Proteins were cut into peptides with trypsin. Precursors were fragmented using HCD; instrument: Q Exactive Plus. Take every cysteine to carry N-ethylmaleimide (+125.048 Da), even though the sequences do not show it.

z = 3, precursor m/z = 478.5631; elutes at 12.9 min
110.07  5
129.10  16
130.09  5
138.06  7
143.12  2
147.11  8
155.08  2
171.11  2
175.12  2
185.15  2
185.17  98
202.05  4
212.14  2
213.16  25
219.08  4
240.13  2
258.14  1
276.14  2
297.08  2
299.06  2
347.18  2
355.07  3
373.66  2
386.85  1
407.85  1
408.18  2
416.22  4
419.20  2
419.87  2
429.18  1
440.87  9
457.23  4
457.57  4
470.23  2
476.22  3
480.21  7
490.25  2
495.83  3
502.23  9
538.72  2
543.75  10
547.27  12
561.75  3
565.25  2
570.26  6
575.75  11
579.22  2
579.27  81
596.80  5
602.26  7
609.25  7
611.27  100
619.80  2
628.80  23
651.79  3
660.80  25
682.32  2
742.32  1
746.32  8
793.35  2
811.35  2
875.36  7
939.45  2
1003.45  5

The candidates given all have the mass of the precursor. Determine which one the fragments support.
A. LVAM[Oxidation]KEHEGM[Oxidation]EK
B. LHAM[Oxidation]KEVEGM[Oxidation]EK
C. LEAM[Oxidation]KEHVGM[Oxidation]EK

A, namely LVAM[Oxidation]KEHEGM[Oxidation]EK.

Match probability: 0.99
Fragment matches: 147.11 = y1 | 480.21 = y4 | 609.25 = y5 | 746.32 = y6 | 373.66 = y6²⁺ | 875.36 = y7 | 1003.45 = y8 | 502.23 = y8²⁺ | 575.75 = y9²⁺ | 611.27 = y10²⁺ | 407.85 = y10³⁺ | 660.80 = y11²⁺ | 440.87 = y11³⁺ | 213.16 = b2 | 129.10 = y1-H2O | 130.09 = y1-NH3 | 258.14 = y2-H2O | 416.22 = y4-CH4SO | 682.32 = y6-CH4SO | 811.35 = y7-CH4SO | 429.18 = y7-H2O²⁺ | 939.45 = y8-CH4SO | 470.23 = y8-CH4SO²⁺ | 543.75 = y9-CH4SO²⁺ | 579.27 = y10-CH4SO²⁺ | 602.26 = y10-H2O²⁺ | 628.80 = y11-CH4SO²⁺ | 651.79 = y11-H2O²⁺ | 185.17 = a2 | 457.23 = p-CH4SO³⁺ | 143.12 = internal VA-CO | 171.11 = internal VA | 219.08 = internal AM[Oxidation] | 276.14 = internal M[Oxidation]K | 347.18 = internal AM[Oxidation]K | 476.22 = internal AM[Oxidation]KE | 110.07 = immonium H | 408.18 = y10³⁺ isotope | 457.57 = p-CH4SO³⁺ isotope